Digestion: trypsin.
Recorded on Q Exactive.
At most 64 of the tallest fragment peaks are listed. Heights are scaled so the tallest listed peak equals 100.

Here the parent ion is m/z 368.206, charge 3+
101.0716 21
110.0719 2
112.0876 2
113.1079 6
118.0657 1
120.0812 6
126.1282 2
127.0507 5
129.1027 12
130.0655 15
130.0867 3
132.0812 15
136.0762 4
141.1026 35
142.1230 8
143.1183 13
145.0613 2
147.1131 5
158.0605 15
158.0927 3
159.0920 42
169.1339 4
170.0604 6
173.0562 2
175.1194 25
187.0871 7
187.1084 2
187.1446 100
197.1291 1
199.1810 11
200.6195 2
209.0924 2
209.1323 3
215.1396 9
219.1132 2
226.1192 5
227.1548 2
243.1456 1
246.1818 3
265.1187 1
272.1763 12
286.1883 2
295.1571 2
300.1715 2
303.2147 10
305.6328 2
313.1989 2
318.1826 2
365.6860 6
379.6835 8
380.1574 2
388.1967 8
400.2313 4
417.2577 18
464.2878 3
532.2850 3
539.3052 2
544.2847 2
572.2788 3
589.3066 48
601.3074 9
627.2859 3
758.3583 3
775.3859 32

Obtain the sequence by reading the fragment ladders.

With m/z 368.206 and charge 3+, the precursor has a neutral mass of 1101.596 Da.

With water plus a proton (19.018) as the starting point, the y ladder from the C-terminus reads:
y1 175.1194: +156.1016 = R
y2 303.2147: +128.0953 = K
y3 417.2577: +114.0430 = N
y4 532.2850: +115.0273 = maybe D
y5 589.3066: +57.0216 = G
y6 775.3859: +186.0793 = W
Step from the final y ion to the whole peptide (MH+): 327.22 = unidentified residues

These steps get as far as <gap 327.22>WG<gap 115.0273>NKR, leaving the gaps open.

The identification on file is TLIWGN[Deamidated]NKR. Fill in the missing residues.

327.22 = TLI (calculated 327.216)
115.0273 = N[Deamidated] (calculated 115.027)
Whole peptide: calculated 1101.593 Da, measured 1101.596.

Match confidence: confident, 99%
Peak identities: imm R-NH3 at 112.09, int GN[Deamidated]-CO at 145.06, y1-NH3+ at 158.09, imm W at 159.09, int GN[Deamidated] at 173.06, y1+ at 175.12, a2+ at 187.14, b2-H2O+ at 197.13, y3-NH3++ at 200.62, y3++ at 209.13, b2+ at 215.14, int NK at 243.15, int IW-CO at 272.18, y2-NH3+ at 286.19, y5++ at 295.16, int IW at 300.17, y2+ at 303.21, y6-NH3++ at 379.68, y6++ at 388.20, y3-NH3+ at 400.23, y3+ at 417.26, y4+ at 532.29, y5-NH3+ at 572.28, y5+ at 589.31, y6-NH3+ at 758.36, y6+ at 775.39